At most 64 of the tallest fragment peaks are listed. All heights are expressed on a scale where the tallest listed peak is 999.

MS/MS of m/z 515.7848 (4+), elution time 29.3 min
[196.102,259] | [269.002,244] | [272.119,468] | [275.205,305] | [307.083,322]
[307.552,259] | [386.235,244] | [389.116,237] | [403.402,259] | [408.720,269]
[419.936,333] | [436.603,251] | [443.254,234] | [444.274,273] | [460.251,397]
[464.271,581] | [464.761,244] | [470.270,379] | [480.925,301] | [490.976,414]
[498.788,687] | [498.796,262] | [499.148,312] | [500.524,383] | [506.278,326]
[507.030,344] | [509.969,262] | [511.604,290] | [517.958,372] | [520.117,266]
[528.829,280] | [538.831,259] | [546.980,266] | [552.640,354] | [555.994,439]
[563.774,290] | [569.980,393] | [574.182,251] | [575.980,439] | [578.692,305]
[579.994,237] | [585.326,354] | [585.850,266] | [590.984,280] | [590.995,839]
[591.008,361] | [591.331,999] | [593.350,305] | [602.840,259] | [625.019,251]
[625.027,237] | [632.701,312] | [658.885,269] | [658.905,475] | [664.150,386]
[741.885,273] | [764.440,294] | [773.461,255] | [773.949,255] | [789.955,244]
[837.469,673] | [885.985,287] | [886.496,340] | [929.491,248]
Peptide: STTPEEVLEKLKTEAEKK - 60%
Interpreted peaks: 272.119 [b_3-H2O] | 275.205 [y_2] | 386.235 [y_3-H2O] | 408.720 [y_7-NH3++] | 590.995 [y_15+++] | 591.331 [y_15+++ isotope] | 658.885 [y_11++] | 885.985 [y_15++]

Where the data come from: Source species: Mus musculus. Conditions of this sample: material: kidney; extract: endogenous peptide extract. A protease was not used on the sample before the peptides were measured. MS/MS acquired on timsTOF HT.